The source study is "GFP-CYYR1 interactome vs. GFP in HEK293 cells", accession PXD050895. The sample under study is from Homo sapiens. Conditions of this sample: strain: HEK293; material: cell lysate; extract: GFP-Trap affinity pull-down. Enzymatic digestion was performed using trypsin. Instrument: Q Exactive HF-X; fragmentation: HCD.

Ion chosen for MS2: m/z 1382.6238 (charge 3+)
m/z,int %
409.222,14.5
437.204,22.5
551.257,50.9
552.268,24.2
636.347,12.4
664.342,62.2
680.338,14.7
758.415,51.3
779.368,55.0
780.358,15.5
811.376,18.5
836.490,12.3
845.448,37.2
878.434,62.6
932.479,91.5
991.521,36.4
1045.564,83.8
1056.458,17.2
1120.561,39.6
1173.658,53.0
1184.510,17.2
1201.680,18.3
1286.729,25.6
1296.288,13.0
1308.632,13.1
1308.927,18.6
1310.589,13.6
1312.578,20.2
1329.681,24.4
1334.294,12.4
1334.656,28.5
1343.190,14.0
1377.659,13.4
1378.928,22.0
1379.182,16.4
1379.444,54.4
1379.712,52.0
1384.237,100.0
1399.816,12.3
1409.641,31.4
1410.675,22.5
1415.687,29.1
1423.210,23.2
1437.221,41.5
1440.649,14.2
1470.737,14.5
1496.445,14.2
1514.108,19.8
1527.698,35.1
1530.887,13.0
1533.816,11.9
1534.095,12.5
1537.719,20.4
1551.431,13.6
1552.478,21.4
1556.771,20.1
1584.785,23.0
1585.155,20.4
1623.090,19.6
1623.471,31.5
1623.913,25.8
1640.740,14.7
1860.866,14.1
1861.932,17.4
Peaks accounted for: y4 552.27, y5 680.34, y6 811.38, y8 1056.46, y9 1184.51, b12 1310.59, y10 1312.58, b13 1409.64, y11 1440.65, y12 1527.70, b14 1537.72, y13 1640.74, y15 1860.87
Sequence: SVFSERTEESSAVQYFQFYGYLSQQQNMMQDYVR
Est. probability: 90%
Competing matches: none
Modified residues: none; Elemental formula: C183H265N47O60S2; Intensity explained: 14%; Backbone bonds with an ion: 13 of 33; Protein: Histone-arginine methyltransferase CARM1 (CARM1, Q86X55); Location: 135-168; Measured neutral mass: 4144.850 Da